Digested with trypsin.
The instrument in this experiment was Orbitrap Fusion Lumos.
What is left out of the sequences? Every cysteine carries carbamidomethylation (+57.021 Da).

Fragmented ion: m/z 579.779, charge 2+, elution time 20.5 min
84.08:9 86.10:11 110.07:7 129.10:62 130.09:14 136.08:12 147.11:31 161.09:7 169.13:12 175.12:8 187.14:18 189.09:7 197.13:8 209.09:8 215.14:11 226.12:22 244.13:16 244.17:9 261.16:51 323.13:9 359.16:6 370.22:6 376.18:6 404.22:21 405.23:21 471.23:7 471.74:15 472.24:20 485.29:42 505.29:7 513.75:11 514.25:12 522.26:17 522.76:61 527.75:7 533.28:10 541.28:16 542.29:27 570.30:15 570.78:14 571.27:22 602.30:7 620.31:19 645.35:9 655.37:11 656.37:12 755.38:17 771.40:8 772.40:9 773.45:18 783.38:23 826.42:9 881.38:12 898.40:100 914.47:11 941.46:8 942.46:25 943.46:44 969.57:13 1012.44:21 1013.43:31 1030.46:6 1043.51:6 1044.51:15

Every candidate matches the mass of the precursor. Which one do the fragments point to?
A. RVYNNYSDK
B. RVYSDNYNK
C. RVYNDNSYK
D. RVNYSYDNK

Candidate D: RVNYSYDNK. Matched fragment ions of the b and y series: 3 for A, 4 for B, 3 for C and 9 for D.

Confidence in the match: 99%
Matched peaks:
y1	147.11
y2	261.16
y3	376.18
b3	370.22
b4	533.28
b5	620.31
b6	783.38
b7	898.40
b8	1012.44
y1-H2O	129.10
y1-NH3	130.09
y2-NH3	244.13
y3-NH3	359.16
b5-H2O	602.30
b7-NH3	881.38
a4	505.29
a6	755.38
precursor-NH3^2	571.27
Imm-K-NH3	84.08
Imm-Y	136.08